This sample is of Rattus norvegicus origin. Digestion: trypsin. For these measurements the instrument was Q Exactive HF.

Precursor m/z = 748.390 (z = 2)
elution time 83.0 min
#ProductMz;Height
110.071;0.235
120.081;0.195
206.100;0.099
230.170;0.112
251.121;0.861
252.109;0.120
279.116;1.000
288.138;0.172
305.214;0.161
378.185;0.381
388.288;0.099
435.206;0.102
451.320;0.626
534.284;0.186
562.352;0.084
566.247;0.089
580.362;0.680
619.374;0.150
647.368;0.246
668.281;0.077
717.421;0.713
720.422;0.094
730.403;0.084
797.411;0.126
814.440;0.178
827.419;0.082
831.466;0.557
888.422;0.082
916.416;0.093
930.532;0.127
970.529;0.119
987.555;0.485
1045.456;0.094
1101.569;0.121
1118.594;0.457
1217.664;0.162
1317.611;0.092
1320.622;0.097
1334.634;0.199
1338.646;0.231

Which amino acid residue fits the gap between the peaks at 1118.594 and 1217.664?
Here the gap is 99.070, a match for valine (V) with its residue mass of 99.068.

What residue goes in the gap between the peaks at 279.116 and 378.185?
The gap amounts to 99.069; the matching residue is valine (V) at residue mass 99.068.

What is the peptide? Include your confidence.
MFVMGVNHEK[TMTpro] (very strong, 99%)

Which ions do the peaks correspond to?
110.071 H immonium | 120.081 F immonium | 251.121 a2 | 252.109 NH internal | 279.116 b2 | 288.138 VMG internal | 305.214 cleaved tag | 378.185 b3 | 435.206 FVMG internal | 451.320 y1 | 562.352 y2-H2O | 566.247 b5 | 580.362 y2 | 717.421 y3 | 814.440 y4-NH3 | 831.466 y4 | 888.422 a8 | 916.416 b8 | 930.532 y5 | 970.529 y6-NH3 | 987.555 y6 | 1045.456 b9 | 1101.569 y7-NH3 | 1118.594 y7 | 1217.664 y8

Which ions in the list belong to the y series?
y1, y2, y3, y4, y5, y6, y7 and y8.

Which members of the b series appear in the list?
b2, b3, b5, b8 and b9.

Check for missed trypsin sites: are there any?
Missed cleavages: none.

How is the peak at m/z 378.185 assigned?
m/z 378.185 = b3; the first 3 residues (MFV), charge 1+.